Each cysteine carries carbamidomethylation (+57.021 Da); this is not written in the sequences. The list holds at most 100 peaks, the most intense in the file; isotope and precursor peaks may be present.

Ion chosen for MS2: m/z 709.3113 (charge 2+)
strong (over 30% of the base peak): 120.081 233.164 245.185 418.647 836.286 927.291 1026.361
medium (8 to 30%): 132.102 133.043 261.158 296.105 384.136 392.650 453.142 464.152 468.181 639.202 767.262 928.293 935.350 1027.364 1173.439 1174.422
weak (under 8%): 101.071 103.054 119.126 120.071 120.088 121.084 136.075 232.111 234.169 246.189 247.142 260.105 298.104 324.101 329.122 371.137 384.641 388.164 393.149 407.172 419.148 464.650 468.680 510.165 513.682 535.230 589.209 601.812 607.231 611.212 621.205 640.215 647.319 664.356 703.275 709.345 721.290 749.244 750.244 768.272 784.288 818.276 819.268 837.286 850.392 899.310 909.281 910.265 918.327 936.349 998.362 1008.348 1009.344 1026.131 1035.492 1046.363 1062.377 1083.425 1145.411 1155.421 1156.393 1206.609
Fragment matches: 132.102 y1 +I, 245.185 y2 +I, 324.101 b2 +CY, 453.142 b3 +E, 510.165 b4 +G, 639.202 b5 +E, 767.262 b6 +Q, 927.291 b7 +C, 1026.361 b8 +V, 1173.439 b9 +F, 749.244 b6-H2O, 909.281 b7-H2O, 910.265 b7-NH3, 1008.348 b8-H2O, 1155.421 b9-H2O, 1156.393 b9-NH3, 133.043 a1, 296.105 a2, 611.212 a5, 998.362 a8, 232.111 internal CV-CO, 233.164 internal FI-CO, 247.142 internal VF, 260.105 internal CV, 261.158 internal FI, 388.164 internal QCV, 407.172 internal CVF, 535.230 internal QCVF, 101.071 immonium Q, 120.081 immonium F, 136.075 immonium Y, 121.084 immonium F M+1, 234.169 internal FI-CO M+1, 246.189 y2 M+1, 750.244 b6-H2O M+1, 768.272 b6 M+1, 928.293 b7 M+1, 1009.344 b8-H2O M+1, 1027.364 b8 M+1
Peptide: CYEGEQCVFII (prob. 99%)
Elemental formula: C62H92N14O20S2
Monoisotopic mass: 1416.6054 Da
Matched intensity: 62%
Bond coverage: 9 of 10
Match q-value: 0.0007
Termini: one end was not made by the enzyme
Residues the ladder does not order: C1-Y2

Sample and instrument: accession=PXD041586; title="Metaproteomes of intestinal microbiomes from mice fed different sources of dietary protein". Conditions of this sample: strain: C57BL/6J; material: feces; treatment: 20% casein protein diet. The digest was prepared with trypsin. Instrument: Q Exactive HF, HCD.